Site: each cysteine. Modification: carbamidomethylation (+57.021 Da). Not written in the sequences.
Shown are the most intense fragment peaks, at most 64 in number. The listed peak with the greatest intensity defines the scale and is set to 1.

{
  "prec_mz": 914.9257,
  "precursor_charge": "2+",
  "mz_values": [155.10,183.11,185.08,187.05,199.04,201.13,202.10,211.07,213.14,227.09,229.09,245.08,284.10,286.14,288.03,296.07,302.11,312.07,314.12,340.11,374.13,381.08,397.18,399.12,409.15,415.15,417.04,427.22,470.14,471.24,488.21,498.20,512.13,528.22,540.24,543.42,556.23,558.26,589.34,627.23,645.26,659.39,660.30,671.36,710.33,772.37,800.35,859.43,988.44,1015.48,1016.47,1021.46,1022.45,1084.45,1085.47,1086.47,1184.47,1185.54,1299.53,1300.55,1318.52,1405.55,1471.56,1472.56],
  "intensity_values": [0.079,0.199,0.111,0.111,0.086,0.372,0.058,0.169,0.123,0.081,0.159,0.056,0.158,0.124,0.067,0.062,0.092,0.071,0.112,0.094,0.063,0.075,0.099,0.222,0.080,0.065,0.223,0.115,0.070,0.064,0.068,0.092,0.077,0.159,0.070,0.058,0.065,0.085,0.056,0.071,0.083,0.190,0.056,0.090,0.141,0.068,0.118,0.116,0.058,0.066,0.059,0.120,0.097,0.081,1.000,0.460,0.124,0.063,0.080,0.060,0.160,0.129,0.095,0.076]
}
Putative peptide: EVEGDDVPESIMLEMK[Label:13C(6)15N(2)]
Estimated probability: 99%
Not ruled out: -
Theoretical neutral mass: 1827.8362 Da
Source protein: Heterogeneous nuclear ribonucleoprotein U-like protein 2 (HNRNPUL2, Q1KMD3)
Protein's organism: Homo sapiens
Neutral mass: 1827.837 Da
Order not shown by the fragments: E1-V2, G4-D5, L13-E14
Peaks accounted for:
1085.47: y9
1086.47: y9 iso1
201.13: a2
659.39: y5
211.07: b2-H2O
528.22: y4
229.09: b2
286.14: y2
1184.47: y10
859.43: y7
397.18: b4-H2O or y3-H2O
1471.56: y13
340.11: b3-H2O
645.26: b6
1299.53: y11
155.10: y1
512.13: b5-H2O
1472.56: y13 iso1
627.23: b6-H2O
772.37: y6
1185.54: y10 iso1
1300.55: y11 iso1
988.44: y8
543.42: y9++
660.30: y5 iso1

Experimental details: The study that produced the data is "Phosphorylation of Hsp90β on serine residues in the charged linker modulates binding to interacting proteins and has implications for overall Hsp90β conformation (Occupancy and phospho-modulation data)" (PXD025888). The sample derives from Homo sapiens. Analysis was carried out on Orbitrap Fusion. Low-resolution MS/MS; allow 0.5 m/z on fragment masses.